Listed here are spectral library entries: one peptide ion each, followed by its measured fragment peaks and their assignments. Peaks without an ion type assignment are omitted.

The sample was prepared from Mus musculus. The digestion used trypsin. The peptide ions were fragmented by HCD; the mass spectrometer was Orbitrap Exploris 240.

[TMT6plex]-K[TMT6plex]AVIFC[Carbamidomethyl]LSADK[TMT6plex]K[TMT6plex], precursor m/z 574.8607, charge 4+
120.081 23 F immonium
133.043 17 C(cam) immonium
230.170 72 whole tag
294.217 17 b1^2+
329.736 46 b2^2+
367.270 70 y2^2+
376.275 50 y1
379.270 100 b3^2+
435.812 74 b4^2+
460.302 17 y4^2+
503.819 45 y5^2+
509.347 40 b5^2+
560.360 38 y6^2+
570.609 8 precursor-NH3^4+
589.361 55 b6^2+
640.376 39 y7^2+
645.904 17 b7^2+
658.465 9 b2
689.421 11 b8^2+
713.909 53 y8^2+
733.534 10 y2
757.535 16 b3
770.452 32 y9^2+
782.451 16 b10^2+
870.618 19 b4
1006.631 15 y5
Estimated confidence: 0.99

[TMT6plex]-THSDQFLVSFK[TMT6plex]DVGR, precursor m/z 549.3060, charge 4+
110.071 32 H immonium
120.081 67 F immonium
158.092 12 y1-NH3
175.119 59 y1
230.170 66 whole tag
234.642 25 b2^2+
244.093 18 int(DQ)
278.158 21 b3^2+
326.666 28 b4-H2O^2+
331.207 56 y3
335.671 78 b4^2+
390.695 15 b5-H2O^2+
399.701 95 b5^2+
464.722 8 b6-NH3^2+
468.277 28 b2
473.235 23 b6^2+
475.785 11 y6^2+
519.300 78 y7^2+
555.308 8 b3
568.834 100 y8^2+
625.376 78 y9^2+
670.336 67 b4
698.911 40 y10^2+
707.393 20 int(SFK[TMT6plex]D)
754.426 17 y11-NH3^2+
798.394 27 b5
1037.594 12 y7
Estimated confidence: 0.99